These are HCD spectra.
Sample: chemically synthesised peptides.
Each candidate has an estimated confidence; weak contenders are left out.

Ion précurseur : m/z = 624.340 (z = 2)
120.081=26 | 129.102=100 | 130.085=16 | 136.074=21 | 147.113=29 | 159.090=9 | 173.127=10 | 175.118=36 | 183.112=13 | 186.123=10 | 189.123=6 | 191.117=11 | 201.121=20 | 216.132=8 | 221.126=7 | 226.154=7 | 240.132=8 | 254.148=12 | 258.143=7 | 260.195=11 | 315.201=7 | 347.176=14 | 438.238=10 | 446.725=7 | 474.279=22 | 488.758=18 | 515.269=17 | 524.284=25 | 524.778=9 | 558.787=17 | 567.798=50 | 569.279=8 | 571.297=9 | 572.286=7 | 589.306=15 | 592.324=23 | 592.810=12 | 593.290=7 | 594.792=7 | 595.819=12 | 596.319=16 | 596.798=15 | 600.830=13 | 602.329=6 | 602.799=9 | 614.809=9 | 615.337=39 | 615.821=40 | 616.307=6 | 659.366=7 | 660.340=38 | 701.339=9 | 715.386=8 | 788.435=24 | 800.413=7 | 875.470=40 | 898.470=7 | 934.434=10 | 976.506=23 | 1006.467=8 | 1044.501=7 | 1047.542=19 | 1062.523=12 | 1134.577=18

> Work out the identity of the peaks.
159.090 -> Imm-W, 173.127 -> a2, 175.118 -> y1, 183.112 -> b2-18, 201.121 -> b2, 216.132 -> SK internal, 254.148 -> b3-18, 438.238 -> y7^2+, 474.279 -> y3, 488.758 -> y8^2+, 515.269 -> y9-18^2+, 524.284 -> y9^2+, 558.787 -> y10-18^2+, 567.798 -> y10^2+, 571.297 -> y4-18, 572.286 -> y4-17, 589.306 -> y4, 615.337 -> p-18^2+, 615.821 -> p-17^2+, 659.366 -> b7, 660.340 -> y5, 788.435 -> y6, 875.470 -> y7, 976.506 -> y8, 1047.542 -> y9, 1134.577 -> y10

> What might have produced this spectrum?
ISATSKADIWR
Match probability: 0.99
Other possibilities: none in contention